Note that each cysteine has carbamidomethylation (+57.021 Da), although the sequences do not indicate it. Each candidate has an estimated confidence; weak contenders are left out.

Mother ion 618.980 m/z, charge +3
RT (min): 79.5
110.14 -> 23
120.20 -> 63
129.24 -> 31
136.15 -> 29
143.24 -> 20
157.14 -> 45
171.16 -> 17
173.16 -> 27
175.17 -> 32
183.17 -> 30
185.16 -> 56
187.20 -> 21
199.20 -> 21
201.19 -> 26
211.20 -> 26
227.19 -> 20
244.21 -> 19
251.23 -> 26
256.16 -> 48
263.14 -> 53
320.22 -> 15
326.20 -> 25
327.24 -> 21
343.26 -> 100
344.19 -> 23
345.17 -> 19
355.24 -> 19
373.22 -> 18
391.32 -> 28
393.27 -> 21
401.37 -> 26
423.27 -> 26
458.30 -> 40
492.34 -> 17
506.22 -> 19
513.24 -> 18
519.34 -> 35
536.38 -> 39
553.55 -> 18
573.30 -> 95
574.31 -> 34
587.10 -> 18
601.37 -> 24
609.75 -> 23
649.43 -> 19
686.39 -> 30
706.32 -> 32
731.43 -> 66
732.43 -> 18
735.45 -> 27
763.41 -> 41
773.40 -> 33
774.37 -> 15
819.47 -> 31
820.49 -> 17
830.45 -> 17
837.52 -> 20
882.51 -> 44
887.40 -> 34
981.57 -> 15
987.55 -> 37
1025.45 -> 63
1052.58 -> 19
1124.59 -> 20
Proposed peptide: TRAETFGFDVIVDDAAK
Probability correct: 99%
Modifications: none
Theoretical neutral mass: 1853.9159 Da
Backbone bonds with an ion: 7 of 16
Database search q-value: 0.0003
Precursor neutral mass: 1853.918 Da
Order taken from the database: T1-E4, T5-F6, F8-D9, I11-V12, D13-A15, A16-K17
Marked peaks:
y5	519.34
y7	731.43
y8	830.45
b4	458.30
b6	706.32
b7	763.41
b9	1025.45
b9(2+)	513.24
b10	1124.59
b15(2+)	819.47
y2-NH3	201.19
a7	735.45
immonium F	120.20
y7 13C	732.43

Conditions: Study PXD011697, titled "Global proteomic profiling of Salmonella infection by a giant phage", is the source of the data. This sample is of Salmonella phage SPN3US origin. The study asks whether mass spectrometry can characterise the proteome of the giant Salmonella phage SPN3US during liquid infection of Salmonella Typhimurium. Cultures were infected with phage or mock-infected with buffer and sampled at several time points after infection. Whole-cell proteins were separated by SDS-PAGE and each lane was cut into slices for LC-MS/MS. Sample conditions: material: cells; medium: M9CA medium with glucose. The digest was prepared with trypsin. Mass spectrometer used: Orbitrap Fusion Lumos. Fragment tolerance: 0.5 m/z.